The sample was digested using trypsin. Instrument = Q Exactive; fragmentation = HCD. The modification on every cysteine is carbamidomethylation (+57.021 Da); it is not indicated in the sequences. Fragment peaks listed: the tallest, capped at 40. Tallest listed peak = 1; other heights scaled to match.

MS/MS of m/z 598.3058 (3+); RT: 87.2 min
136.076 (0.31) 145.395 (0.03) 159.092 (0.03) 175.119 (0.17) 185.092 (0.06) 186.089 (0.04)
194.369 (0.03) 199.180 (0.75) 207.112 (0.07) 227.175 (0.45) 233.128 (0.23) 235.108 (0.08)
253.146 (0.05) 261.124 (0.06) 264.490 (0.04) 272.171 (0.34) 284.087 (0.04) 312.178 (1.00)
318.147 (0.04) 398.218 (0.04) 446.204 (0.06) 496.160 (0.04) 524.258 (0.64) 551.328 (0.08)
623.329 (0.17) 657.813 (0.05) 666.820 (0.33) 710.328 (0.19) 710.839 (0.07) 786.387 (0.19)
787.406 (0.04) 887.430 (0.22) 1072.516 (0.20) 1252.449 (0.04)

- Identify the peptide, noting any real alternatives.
  LLFSPYGQTYVPDHR (confidence 99%)

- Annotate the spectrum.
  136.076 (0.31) [imm(Y)] 145.395 (0.03) [unassigned] 159.092 (0.03) [unassigned] 175.119 (0.17) [y1] 185.092 (0.06) [internal SP] 186.089 (0.04) [internal GQ]
194.369 (0.03) [unassigned] 199.180 (0.75) [a2] 207.112 (0.07) [internal FS-CO] 227.175 (0.45) [b2] 233.128 (0.23) [internal PY-CO] 235.108 (0.08) [internal FS]
253.146 (0.05) [unassigned] 261.124 (0.06) [internal PY] 264.490 (0.04) [unassigned] 272.171 (0.34) [unassigned] 284.087 (0.04) [unassigned] 312.178 (1.00) [y2]
318.147 (0.04) [internal PYG] 398.218 (0.04) [unassigned] 446.204 (0.06) [internal PYGQ] 496.160 (0.04) [unassigned] 524.258 (0.64) [y4] 551.328 (0.08) [unassigned]
623.329 (0.17) [y5] 657.813 (0.05) [y11-H2O(2+)] 666.820 (0.33) [y11(2+)] 710.328 (0.19) [y12(2+)] 710.839 (0.07) [unassigned] 786.387 (0.19) [y6]
787.406 (0.04) [unassigned] 887.430 (0.22) [y7] 1072.516 (0.20) [y9] 1252.449 (0.04) [unassigned]

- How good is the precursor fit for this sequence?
  The expected m/z is 598.3054, making the error +0.6 ppm.